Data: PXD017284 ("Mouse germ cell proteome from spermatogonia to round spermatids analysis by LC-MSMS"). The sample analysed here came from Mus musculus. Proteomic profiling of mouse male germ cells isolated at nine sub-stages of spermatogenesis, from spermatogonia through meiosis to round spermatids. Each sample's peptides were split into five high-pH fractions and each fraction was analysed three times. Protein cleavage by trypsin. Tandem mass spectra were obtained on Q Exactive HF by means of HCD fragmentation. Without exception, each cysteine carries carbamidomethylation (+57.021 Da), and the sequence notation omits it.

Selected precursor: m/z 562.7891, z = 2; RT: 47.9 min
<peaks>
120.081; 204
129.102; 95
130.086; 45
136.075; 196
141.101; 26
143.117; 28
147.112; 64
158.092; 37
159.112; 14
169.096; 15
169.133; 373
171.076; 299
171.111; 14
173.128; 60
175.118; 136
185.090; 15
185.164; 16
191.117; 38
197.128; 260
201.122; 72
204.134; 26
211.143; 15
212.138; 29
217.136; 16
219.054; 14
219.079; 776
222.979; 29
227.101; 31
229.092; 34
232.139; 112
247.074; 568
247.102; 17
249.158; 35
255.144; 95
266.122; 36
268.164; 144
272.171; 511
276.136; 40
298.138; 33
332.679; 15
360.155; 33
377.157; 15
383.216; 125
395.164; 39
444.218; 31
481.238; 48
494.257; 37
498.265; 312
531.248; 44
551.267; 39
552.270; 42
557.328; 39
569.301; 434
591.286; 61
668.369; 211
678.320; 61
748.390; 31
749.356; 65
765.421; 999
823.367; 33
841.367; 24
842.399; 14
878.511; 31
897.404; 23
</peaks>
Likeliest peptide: DMLPVAPEPR
Estimated confidence: 99%
Chemical formula: C49H81N13O15S
Matched intensity: 73%
Backbone bonds with an ion: 7 of 9
Protein match: Phosphatidylinositol-3,5-bisphosphate 3-phosphatase MTMR3 (Mtmr3, Q8K296)
Residues: 876-885
Taxon: Mus musculus
Order not shown by the fragments: D1-M2, P7-E8
Annotation:
m/z 141.101: internal-AP-CO
m/z 143.117: internal-VA-CO
m/z 158.092: y1-NH3
m/z 169.096: internal-AP
m/z 169.133: internal-PV-CO
m/z 171.111: internal-VA
m/z 175.118: y1
m/z 197.128: internal-PV
m/z 211.143: internal-LP
m/z 219.079: a2
m/z 227.101: internal-PE
m/z 247.074: b2
m/z 255.144: y2-NH3
m/z 268.164: internal-PVA
m/z 272.171: y2
m/z 298.138: internal-APE
m/z 360.155: b3
m/z 383.216: y7^2+
m/z 481.238: y4-NH3
m/z 494.257: internal-PVAPE
m/z 498.265: y4
m/z 552.270: y5-NH3
m/z 569.301: y5
m/z 668.369: y6
m/z 748.390: y7-NH3
m/z 765.421: y7
m/z 878.511: y8